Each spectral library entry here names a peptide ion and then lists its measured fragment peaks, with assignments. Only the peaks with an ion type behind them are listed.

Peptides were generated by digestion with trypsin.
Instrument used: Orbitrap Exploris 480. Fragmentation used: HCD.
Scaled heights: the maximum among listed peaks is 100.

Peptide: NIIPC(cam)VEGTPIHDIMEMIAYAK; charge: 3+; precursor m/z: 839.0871
{110.071, 6} <imm(H)>
{129.102, 8} <y1-H2O>
{136.076, 13} <imm(Y)>
{147.113, 10} <y1>
{200.139, 100} <a2>
{218.150, 10} <y2>
{228.135, 77} <b2>
{230.096, 6} <internal-PC(cam)-CO>
{258.091, 20} <internal-PC(cam)>
{341.218, 18} <b3>
{357.159, 10} <internal-PC(cam)V>
{381.213, 13} <y3>
{452.250, 13} <y4>
{486.202, 7} <internal-PC(cam)VE>
{644.268, 6} <internal-PC(cam)VEGT>
{661.319, 4} <y11^2>
{909.940, 4} <y16^2>
{956.458, 7} <y8>
{959.476, 6} <y17^2>
{1039.493, 4} <y18^2>
{1088.016, 19} <y19^2>
{1184.575, 6} <y10>
{1321.626, 7} <y11>
{1531.765, 11} <y13>
Confidence in the match: almost certain

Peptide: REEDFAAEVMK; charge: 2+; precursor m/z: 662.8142
{120.081, 4} <imm(F)>
{129.102, 32} <y1-H2O>
{130.086, 25} <y1-NH3>
{147.113, 45} <y1>
{201.087, 6} <internal-AE>
{260.143, 5} <y2-H2O>
{278.154, 36} <y2>
{374.666, 6} <b6^2>
{377.222, 9} <y3>
{410.185, 6} <b7^2>
{530.220, 19} <b4>
{654.300, 4} <precursor-NH3^2>
{677.289, 8} <b5>
{748.325, 24} <b6>
{791.368, 5} <a7>
{795.408, 4} <y7>
{819.362, 32} <b7>
{920.410, 13} <a8>
{931.377, 6} <b8-NH3>
{948.405, 100} <b8>
{1019.478, 17} <a9>
{1047.474, 36} <b9>
{1150.519, 13} <a10>
{1178.511, 16} <b10>
Confidence in the match: almost certain